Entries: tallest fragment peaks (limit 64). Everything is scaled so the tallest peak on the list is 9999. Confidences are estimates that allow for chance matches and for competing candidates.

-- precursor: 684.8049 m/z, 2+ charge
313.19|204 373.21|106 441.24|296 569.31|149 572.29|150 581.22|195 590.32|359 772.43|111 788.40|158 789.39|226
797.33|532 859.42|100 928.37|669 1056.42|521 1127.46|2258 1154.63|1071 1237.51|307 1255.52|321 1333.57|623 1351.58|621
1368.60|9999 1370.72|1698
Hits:
1) LQAQMK[+72.0211]DC[+57.0215]M[+15.9949]R - fair
2) LQAQM[+15.9949]K[+72.0211]DC[+57.0215]MR - speculative
Protein's organism: Mus musculus
Fragment assignments (top candidate):
b3+ 313.19
b4+ 441.24
b5+ 572.29
y5+ 797.33
y6+ 928.37
y7+ 1056.42
y8+ 1127.46
y9-H2O+ 1237.51
y9+ 1255.52
p+ 1368.60

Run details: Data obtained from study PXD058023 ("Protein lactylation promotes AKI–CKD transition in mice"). The sample was sourced from Mus musculus. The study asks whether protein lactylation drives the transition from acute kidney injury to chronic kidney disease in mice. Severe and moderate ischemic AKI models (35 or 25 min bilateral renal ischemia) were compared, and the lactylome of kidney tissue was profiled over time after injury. Protease: trypsin. Instrument of acquisition: timsTOF Pro. Charge deconvolution was applied to those fragments whose charge was readable.